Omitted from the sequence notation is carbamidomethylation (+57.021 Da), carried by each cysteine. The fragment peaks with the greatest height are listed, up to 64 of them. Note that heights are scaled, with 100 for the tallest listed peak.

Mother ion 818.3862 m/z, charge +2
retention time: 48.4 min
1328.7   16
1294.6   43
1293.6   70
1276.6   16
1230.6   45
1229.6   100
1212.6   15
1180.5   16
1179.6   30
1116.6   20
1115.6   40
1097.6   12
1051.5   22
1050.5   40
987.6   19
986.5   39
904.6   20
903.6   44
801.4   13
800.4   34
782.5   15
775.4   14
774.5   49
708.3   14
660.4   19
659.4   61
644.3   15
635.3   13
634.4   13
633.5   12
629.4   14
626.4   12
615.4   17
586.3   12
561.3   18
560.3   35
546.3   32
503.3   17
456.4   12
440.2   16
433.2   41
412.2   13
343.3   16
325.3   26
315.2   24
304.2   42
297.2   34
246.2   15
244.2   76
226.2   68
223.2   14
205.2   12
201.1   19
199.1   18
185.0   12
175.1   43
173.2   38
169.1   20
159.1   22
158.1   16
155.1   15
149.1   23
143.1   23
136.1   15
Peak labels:
y1 +R 175.1
y2 +E 304.2
y3 +E 433.2
y4 +L 546.3
y5 +L 659.4
y6 +D 774.5
y7 +E 903.6
y8 +M(ox) 1050.5
y9 +E 1179.6
y10 +N 1293.6
b2 +AA 143.1
b3 +T 244.2
b4 +V 343.3
b6 +NE 586.3
y1-NH3 158.1
b3-H2O 226.2
b4-H2O 325.3
b5-NH3 440.2
a4 315.2
y5 isotope 660.4
y6 isotope 775.4
y7 isotope 904.6
y8 isotope 1051.5
y9 isotope 1180.5
y10 isotope 1294.6
Candidate: AATVNEM(ox)EDLLEER, 0.99
PTMs: oxidation on M7; Theoretical neutral mass: 1634.7458 Da; Mass error: +7.4 ppm; Bond coverage: 12 of 13; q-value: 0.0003; Neutral mass: 1634.758 Da

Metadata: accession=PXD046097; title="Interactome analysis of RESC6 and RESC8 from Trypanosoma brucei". The specimen is from Trypanosoma brucei. Conditions of this sample: strain: procyclic form 29-13; material: mitochondrial extract; extract: streptavidin pulldown of biotinylated proteins; genotype: RESC8-TurboID, RESC14 RNAi. For digestion, trypsin was used. Instrument and fragmentation method: Orbitrap Fusion Lumos, HCD. MS2 resolution: low (0.5 m/z tolerance).